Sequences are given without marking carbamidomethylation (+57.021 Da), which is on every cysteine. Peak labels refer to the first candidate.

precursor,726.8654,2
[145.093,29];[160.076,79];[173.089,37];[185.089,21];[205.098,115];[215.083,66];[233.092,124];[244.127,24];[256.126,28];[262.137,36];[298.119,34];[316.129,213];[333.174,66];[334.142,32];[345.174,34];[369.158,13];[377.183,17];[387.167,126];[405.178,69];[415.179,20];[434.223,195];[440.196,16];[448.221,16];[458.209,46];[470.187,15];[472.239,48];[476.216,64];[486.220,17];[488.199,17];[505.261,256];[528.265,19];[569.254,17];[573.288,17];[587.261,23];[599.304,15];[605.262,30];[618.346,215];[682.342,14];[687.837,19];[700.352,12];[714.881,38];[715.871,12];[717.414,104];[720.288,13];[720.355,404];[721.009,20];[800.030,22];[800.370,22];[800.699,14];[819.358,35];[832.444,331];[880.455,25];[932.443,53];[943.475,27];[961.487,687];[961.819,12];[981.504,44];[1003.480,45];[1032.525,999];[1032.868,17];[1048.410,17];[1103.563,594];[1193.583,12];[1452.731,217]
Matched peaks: 472.24 (y(4)); 573.29 (y(5)); 880.46 (b(8)); 981.50 (b(9)); 1193.58 (b(11)); 1452.73 (p)
Best candidate: TAHNITEITPDLQ (low)

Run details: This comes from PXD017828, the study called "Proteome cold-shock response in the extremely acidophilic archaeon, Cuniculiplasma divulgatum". The origin of the sample is Cuniculiplasma divulgatum. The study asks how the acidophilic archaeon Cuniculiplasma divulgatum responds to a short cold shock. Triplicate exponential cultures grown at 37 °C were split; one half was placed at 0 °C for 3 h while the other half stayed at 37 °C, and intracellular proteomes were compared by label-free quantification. Sample details: strain: S5 (JCM 30642T); material: cells; medium: modified DSMZ medium 88. The protease used was trypsin.